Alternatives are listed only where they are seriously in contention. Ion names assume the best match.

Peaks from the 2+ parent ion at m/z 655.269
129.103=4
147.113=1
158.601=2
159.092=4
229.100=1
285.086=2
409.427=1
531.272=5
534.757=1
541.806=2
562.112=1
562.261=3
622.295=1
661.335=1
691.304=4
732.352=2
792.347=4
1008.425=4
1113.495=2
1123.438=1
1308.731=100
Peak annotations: 159.092 [Imm-W], 531.272 [y4], 691.304 [y5], 792.347 [y6], 1008.425 [y8], 1123.438 [y9]
Proposed sequence: WDDTTC[Carbamidomethyl]PVC[Carbamidomethyl]R
How sure: fairly confident
Chemical formula: C53H80N16O19S2
Calculated mass: 1308.5227 Da
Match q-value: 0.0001
Source protein: BRCA1-associated protein (BRAP, Q7Z569)
Taxon: Homo sapiens

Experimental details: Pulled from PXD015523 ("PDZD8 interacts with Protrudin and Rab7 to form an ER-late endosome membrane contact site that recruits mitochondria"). The biological material was derived from Homo sapiens. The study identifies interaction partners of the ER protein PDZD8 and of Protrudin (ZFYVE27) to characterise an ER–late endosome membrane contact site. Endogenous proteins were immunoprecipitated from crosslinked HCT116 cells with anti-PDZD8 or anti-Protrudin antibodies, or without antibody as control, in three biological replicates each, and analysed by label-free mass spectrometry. Sample details: strain: HCT116; material: cells; treatment: DSP crosslinking; extract: immunoprecipitation, on-bead tryptic digest. Digest: trypsin. Which instrument? Q Exactive Plus. The software merged each recognised isotope cluster into one peak at charge 1.